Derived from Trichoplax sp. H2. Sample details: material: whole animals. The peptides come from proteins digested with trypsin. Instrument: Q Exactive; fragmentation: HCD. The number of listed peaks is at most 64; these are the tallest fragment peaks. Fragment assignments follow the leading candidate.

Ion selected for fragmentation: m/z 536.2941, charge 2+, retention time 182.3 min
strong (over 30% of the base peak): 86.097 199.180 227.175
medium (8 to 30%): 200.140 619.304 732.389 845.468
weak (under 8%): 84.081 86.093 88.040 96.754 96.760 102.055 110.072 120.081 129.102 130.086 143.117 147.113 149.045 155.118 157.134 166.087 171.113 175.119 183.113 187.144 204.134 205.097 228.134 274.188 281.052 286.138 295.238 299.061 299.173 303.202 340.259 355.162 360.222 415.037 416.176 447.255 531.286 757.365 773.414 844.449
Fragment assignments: 175.119: y1 | 531.286: y4 | 773.414: y6 | 844.449: y7 | 228.134: b2 | 299.173: b3 | 200.140: a2 | 86.097: immonium L/I | 102.055: immonium E
Interpretation: NLAELLNER
Assignment confidence: 45%